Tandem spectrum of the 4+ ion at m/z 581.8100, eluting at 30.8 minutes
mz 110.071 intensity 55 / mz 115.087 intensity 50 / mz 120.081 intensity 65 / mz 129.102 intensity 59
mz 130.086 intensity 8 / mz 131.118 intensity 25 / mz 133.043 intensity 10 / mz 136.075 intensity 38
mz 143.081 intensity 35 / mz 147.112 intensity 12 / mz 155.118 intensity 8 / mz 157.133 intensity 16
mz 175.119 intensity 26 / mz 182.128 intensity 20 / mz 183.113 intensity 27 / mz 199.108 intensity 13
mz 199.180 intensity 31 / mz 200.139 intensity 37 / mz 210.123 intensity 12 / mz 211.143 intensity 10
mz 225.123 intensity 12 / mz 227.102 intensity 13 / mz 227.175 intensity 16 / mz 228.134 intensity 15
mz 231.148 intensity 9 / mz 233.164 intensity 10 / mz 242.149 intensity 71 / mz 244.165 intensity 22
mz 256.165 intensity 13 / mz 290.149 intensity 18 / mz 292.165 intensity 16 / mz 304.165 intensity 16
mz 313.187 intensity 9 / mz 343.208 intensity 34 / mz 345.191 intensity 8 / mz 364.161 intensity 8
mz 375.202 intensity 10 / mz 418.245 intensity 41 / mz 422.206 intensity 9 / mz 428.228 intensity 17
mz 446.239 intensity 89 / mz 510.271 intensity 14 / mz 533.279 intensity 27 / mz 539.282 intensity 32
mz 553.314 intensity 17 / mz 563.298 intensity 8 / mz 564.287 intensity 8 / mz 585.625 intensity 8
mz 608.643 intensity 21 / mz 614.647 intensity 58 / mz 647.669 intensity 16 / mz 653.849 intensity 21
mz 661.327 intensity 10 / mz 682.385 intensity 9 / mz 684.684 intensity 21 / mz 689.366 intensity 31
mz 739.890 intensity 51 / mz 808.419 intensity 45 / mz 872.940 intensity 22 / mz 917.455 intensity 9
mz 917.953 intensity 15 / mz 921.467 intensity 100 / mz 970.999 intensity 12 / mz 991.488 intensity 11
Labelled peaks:
ion	m/z
y(1) +R	175.119
y(3) +PA	343.208
y(6) +PLE	682.385
y(11)^2	653.849
y(12)^2 +A	689.366
y(13)^2 +T	739.890
y(14)^2 +H	808.419
y(14)^3	539.282
y(15)^2 +E	872.940
y(16)^2 +P	921.467
y(16)^3	614.647
y(17)^2 +V	970.999
y(17)^3	647.669
b(2) +AA	143.081
b(3) +L	256.165
a(2)	115.087
int(PE-CO)	199.108
int(QV-CO)	200.139
int(PL)	211.143
int(PE)	227.102
int(QV)	228.134
int(LQ)	242.149
int(ALQ)	313.187
int(PEH)	364.161
Imm-H	110.071
Imm-F	120.081
Imm-Y	136.075
First choice: AALQVPEHTAFGTRYPLEPAR
Certainty: 0.99
Other candidates: none close
Modified residues: none | Molecular formula: C105H162N30O30 | Theoretical neutral mass: 2323.2073 Da | Explained intensity: 56% | Bonds covered: 12 of 20 | Protein match: Protocadherin-16 (DCHS1, Q96JQ0) | Residues: 148-168 | Stretches of unproven order: F11-Y15, P16-E18, P19-A20

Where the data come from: The sample was obtained from Homo sapiens. The fragments were produced by HCD.